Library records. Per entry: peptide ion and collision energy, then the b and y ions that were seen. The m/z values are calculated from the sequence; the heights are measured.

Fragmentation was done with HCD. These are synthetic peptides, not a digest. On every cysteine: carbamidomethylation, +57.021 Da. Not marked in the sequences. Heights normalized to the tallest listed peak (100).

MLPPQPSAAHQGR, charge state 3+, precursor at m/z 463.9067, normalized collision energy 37
175.119:25.6 [y1+],
232.140:14.1 [y2+],
245.132:11.6 [b2+],
249.133:14.2 [y4++],
284.651:4.2 [y5++],
320.170:5.2 [y6++],
342.185:5.8 [b3+],
360.199:22.3 [y3+],
363.686:8.0 [y7++],
412.212:40.5 [y8++],
497.258:15.9 [y4+],
568.295:14.0 [y5+],
573.294:10.7 [y11++],
639.332:9.5 [y6+],
726.364:19.7 [y7+],
823.417:100.0 [y8+],
951.476:6.2 [y9+],
1048.528:10.7 [y10+]

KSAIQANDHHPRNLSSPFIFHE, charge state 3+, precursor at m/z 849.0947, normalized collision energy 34
148.060:5.8 [y1+],
216.134:3.8 [b2+],
285.119:100.0 [y2+],
287.171:5.2 [b3+],
400.255:7.6 [b4+],
432.188:33.2 [y3+],
438.716:1.8 [y7++],
528.314:1.8 [b5+],
545.272:5.5 [y4+],
599.351:3.3 [b6+],
713.394:2.9 [b7+],
722.373:7.1 [y12++],
735.371:1.9 [b13++],
789.393:5.1 [y6+],
790.902:4.3 [y13++],
791.914:3.7 [b14++],
828.421:14.1 [b8+],
835.430:5.1 [b15++],
859.432:13.0 [y14++],
878.945:8.9 [b16++],
965.480:6.1 [b9+],
1001.006:25.6 [b18++],
1009.485:6.1 [y17++],
1057.548:13.9 [b19++],
1073.514:4.5 [y18++],
1102.539:6.9 [b10+],
1131.082:11.1 [b20++],
1165.575:3.6 [y20++],
1443.738:2.5 [y12+]

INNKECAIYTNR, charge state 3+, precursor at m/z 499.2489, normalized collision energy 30
175.119:20.2 [y1+],
228.134:6.0 [b2+],
277.140:1.5 [y4++],
289.162:4.8 [y2+],
300.161:1.5 [b5++],
333.682:1.1 [y5++],
380.176:2.3 [b6++],
390.210:31.0 [y3+],
470.272:2.1 [b4+],
553.273:100.0 [y4+],
577.785:11.7 [y9++],
599.315:3.3 [b5+],
634.806:14.9 [y10++],
666.357:26.8 [y5+],
691.828:37.9 [y11++],
737.394:14.7 [y6+],
759.345:2.1 [b6+],
830.383:19.3 [b7+],
897.425:22.1 [y7+],
943.467:3.7 [b8+],
1026.467:23.7 [y8+],
1154.562:1.7 [y9+]

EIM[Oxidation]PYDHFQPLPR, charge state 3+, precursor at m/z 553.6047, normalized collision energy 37
175.119:8.6 [y1+],
241.658:2.8 [y4++],
243.134:8.1 [b2+],
272.172:24.9 [y2+],
385.256:4.3 [y3+],
390.169:2.1 [b3+],
447.751:20.2 [y7++],
482.309:100.0 [y4+],
505.264:13.1 [y8++],
586.796:12.4 [y9++],
610.367:33.6 [y5+],
635.322:44.5 [y10++],
708.840:3.0 [y11++],
757.436:51.2 [y6+],
765.382:1.3 [y12++],
894.494:28.1 [y7+],
1009.521:26.0 [y8+],
1172.585:10.4 [y9+],
1269.637:1.6 [y10+]